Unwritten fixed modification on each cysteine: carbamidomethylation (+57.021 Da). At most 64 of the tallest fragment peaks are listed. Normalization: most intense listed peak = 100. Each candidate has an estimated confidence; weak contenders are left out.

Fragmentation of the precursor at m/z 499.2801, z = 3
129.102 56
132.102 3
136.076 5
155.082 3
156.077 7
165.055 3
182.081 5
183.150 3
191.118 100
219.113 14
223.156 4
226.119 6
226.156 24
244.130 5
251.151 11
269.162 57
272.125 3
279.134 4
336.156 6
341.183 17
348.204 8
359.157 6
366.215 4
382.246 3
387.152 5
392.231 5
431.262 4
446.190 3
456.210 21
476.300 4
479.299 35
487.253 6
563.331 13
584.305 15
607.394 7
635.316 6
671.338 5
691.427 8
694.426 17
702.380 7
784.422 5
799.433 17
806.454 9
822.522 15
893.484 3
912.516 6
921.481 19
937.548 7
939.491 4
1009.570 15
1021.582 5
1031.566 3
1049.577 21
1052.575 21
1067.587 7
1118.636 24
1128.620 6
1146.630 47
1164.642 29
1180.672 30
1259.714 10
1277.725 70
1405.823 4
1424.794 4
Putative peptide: AFPKDDKSKPIHL
Estimated probability: 99%
Also possible: none found
Elemental formula: C69H110N18O19
Monoisotopic mass: 1494.8195 Da
Explained intensity: 58%
Cleavages seen: 12 of 12
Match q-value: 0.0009
Protein: Large ribosomal subunit protein uL3 (rpl-3, P50880)
Taxon: Caenorhabditis elegans
Measured neutral mass: 1494.818 Da
Termini: one end was not made by the enzyme
Residues whose order the peaks leave open: none
Fragment annotation: 132.102 [y1], 191.118 [a2], 219.113 [b2], 226.156 [int(PK)], 244.130 [int(KD)], 251.151 [y2-H2O], 269.162 [y2], 341.183 [int(PKD)], 348.204 [int(PIH)], 359.157 [int(KDD)], 382.246 [y3], 446.190 [int(DDKS)], 456.210 [int(PKDD)], 476.300 [int(KPIH)], 479.299 [y4], 487.253 [int(KDDK)], 584.305 [int(PKDDK)], 607.394 [y5], 671.338 [int(PKDDKS)], 694.426 [y6], 822.522 [y7], 937.548 [y8], 1052.575 [y9], 1180.672 [y10], 1259.714 [y11-H2O], 1277.725 [y11], 1424.794 [y12]

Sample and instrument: The sample material stems from Caenorhabditis elegans. Experimental condition: strain: syp-4::ha(ie29); gfp::cosa-1(meIs8); genotype: HA-tagged SYP-4, GFP-tagged COSA-1; material: meiotic nuclei from germline; time: young adult (48 hours after L1); medium: peptone-enriched nematode growth medium with E. coli OP50; treatment: bait: anti-HA antibody (SYP-4::HA); extract: anti-HA immunoprecipitation, in-gel digestion. Proteolysis was carried out with chymotrypsin.